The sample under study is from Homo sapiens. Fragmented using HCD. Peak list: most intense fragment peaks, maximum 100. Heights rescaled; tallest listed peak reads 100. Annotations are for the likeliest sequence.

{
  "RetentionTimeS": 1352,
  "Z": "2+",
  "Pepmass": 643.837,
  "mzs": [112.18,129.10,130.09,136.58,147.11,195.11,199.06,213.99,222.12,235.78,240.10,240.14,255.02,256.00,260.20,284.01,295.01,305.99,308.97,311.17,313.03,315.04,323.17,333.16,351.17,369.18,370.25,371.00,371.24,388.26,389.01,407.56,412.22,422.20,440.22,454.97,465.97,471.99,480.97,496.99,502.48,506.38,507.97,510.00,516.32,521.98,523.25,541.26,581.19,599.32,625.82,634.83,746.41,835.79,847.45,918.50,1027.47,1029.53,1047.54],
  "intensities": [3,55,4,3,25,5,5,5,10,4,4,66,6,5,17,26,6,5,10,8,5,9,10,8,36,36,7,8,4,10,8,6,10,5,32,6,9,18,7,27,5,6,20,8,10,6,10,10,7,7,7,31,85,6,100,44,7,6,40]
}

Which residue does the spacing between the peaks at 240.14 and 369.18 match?
Observed 129.04, residue mass 129.04, matched to glutamate (E).

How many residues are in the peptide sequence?
Peptide length = 11 residues.

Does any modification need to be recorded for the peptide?
Yes, it has cyclisation to pyroglutamate on the N-terminus.

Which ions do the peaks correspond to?
147.11 -> y1 +K | 260.20 -> y2 +L | 388.26 -> y3 +Q | 516.32 -> y4 +Q | 746.41 -> y6 +TE | 847.45 -> y7 +T | 918.50 -> y8 +A | 1047.54 -> y9 +E | 240.14 -> b2 +[Gln->pyro-Glu]-QK | 369.18 -> b3 +E | 440.22 -> b4 +A | 541.26 -> b5 +T | 1027.47 -> b9 | 129.10 -> y1-H2O | 130.09 -> y1-NH3 | 370.25 -> y3-H2O | 371.24 -> y3-NH3 | 1029.53 -> y9-H2O | 222.12 -> b2-H2O | 351.17 -> b3-H2O | 422.20 -> b4-H2O | 523.25 -> b5-H2O | 412.22 -> a4 | 634.83 -> precursor-H2O^2

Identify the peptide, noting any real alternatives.
[Gln->pyro-Glu]-QKEATTEQQLK [99%]

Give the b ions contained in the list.
b2, b3, b4, b5 and b9.

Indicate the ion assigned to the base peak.
m/z 847.45 corresponds to y7, i.e. the last 7 residues (TTEQQLK), charge 1+.

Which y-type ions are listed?
y1, y2, y3, y4, y6, y7, y8 and y9.